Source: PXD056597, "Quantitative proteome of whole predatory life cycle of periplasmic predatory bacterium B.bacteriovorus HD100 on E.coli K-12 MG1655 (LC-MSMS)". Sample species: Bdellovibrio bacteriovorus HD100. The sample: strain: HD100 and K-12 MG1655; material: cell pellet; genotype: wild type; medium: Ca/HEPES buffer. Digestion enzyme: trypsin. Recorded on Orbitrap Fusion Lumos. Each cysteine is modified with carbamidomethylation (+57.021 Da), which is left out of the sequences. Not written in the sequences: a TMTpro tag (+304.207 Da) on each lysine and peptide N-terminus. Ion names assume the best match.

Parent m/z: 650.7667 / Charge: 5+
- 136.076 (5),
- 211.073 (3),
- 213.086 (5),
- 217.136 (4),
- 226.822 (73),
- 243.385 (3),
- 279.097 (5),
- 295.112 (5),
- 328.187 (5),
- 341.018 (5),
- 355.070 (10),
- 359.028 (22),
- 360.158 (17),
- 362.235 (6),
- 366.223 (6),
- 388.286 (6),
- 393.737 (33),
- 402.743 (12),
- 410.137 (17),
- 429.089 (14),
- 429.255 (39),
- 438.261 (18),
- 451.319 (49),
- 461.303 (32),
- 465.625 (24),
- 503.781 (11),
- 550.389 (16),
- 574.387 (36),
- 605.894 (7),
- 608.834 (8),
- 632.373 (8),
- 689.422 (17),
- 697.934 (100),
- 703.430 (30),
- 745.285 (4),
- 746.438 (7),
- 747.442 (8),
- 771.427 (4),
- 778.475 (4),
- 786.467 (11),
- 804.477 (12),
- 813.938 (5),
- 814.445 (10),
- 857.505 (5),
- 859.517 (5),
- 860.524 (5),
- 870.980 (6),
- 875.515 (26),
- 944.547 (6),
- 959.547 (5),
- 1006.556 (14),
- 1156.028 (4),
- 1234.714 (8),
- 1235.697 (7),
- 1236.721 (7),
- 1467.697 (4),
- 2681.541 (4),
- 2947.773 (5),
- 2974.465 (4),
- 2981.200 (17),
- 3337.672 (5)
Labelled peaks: [(136.076, "immonium Y"), (279.097, "internal-YD"), (295.112, "internal-MY"), (328.187, "internal-LDV"), (360.158, "internal-MLD"), (362.235, "b(1)"), (410.137, "internal-MYD"), (451.319, "y(1)"), (461.303, "b(2)"), (465.625, "y(7)^3+"), (550.389, "y(2)"), (574.387, "b(3)"), (605.894, "y(5)^2+"), (689.422, "y(7)-NH3^2+"), (697.934, "y(7)^2+"), (703.430, "b(4)"), (778.475, "y(4)"), (786.467, "b(5)-H2O"), (804.477, "b(5)"), (857.505, "b(6)-H2O"), (875.515, "b(6)"), (944.547, "internal-PSKNNV"), (1006.556, "b(7)")]
Top candidate: GVLETAMLDVMYDIPSKNNVK
Reliability: very strong
Elemental formula: C126[13C]21H244N28[15N]6O42S2 | Calculated mass: 3248.7970 Da | Error: +0.0 ppm | Share of listed intensity explained: 53% | Cleavages seen: 12 of 20 | Organism: Bdellovibrio bacteriovorus | Order not fixed by the main ion series: L8-I14, P15-S16